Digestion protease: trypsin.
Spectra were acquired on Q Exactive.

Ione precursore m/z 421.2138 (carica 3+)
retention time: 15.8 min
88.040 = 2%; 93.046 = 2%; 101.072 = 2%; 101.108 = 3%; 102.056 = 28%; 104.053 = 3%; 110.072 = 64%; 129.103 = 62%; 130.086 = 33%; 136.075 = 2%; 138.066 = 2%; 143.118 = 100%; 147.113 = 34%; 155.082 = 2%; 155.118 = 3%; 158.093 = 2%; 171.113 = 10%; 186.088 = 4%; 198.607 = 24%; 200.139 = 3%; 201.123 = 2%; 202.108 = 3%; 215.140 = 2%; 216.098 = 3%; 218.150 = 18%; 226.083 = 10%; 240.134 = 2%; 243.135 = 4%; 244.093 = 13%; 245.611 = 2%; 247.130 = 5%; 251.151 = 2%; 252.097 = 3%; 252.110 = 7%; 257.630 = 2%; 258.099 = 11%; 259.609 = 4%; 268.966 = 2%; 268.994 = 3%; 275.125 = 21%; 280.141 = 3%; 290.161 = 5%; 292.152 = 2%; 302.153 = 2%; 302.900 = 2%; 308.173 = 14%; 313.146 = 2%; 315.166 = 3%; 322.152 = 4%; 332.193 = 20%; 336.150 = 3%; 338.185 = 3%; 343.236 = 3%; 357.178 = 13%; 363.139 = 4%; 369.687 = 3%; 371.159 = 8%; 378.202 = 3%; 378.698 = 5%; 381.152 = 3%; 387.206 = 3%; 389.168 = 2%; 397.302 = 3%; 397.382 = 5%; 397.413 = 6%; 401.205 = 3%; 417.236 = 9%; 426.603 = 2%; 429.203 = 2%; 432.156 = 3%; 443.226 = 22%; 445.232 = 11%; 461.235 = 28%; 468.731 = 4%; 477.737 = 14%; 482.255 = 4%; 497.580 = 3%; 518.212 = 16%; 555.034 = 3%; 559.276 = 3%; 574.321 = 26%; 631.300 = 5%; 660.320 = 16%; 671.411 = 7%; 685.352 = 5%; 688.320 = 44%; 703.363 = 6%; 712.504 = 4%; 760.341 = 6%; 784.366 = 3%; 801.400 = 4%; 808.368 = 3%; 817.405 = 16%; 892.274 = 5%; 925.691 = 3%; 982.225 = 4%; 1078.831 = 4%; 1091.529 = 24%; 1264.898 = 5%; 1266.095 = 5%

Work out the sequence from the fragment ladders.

Neutral mass 1260.620 Da (precursor m/z 421.2138, 3+).

Reading the y ions from the C-terminus, with water plus a proton (19.018) as the start:
y1 147.113: +128.095 = K
y2 218.150: +71.037 = A
y3 332.193: +114.043 = N
y4 461.235: +129.042 = E
y5 574.321: +113.086 = L/I
y6 703.363: +129.042 = E
y7 817.405: +114.042 = N
y9 1091.529: +274.124 = a gap consistent with H + H
From the last y ion to the whole peptide (MH+): 170.10 = a gap that could be A + V, or G + L/I

b series, reading in from the N-terminus, initial value a proton (1.007):
b2 171.113: +170.106 = a gap that could be A + V, or G + L/I
b3 308.173: +137.060 = H
b4 445.232: +137.059 = H
b5 559.276: +114.044 = N
b6 688.320: +129.044 = E
b7 801.400: +113.080 = L/I

That gives [gap 170.106]HHNELENAK; these steps do not settle the rest. Mass does not tell L from I, so L stands for either.

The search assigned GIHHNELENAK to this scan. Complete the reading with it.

170.106: GI, 170.106 by calculation
Its calculated mass is 1260.621 Da, and the precursor gives 1260.620.

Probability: 99%
Explained peaks:
101.11  K immonium
102.06  E immonium
110.07  H immonium
129.10  y1-H2O
130.09  y1-NH3
143.12  a2
147.11  y1
158.09  internal-NA-CO
171.11  b2
186.09  internal-NA
200.14  y2-H2O
201.12  y2-NH3
215.14  internal-EL-CO
216.10  internal-NE-CO
218.15  y2
226.08  internal-NE-H2O
243.14  internal-EL
244.09  internal-NE
247.13  internal-HH-CO
251.15  internal-IH
252.11  internal-HN
275.13  internal-HH
280.14  b5 2+
290.16  b3-H2O
308.17  b3
315.17  y3-NH3
332.19  y3
336.15  b6-NH3 2+
357.18  internal-NEL
363.14  internal-HNE-H2O
381.15  internal-HNE
389.17  internal-HHN
401.21  b7 2+
417.24  a4
443.23  y4-H2O
445.23  b4
461.24  y4
468.73  y8-H2O 2+
477.74  y8 2+
518.21  internal-HHNE
559.28  b5
574.32  y5
660.32  a6
685.35  y6-H2O
688.32  b6
703.36  y6
801.40  b7
817.41  y7
1091.53  y9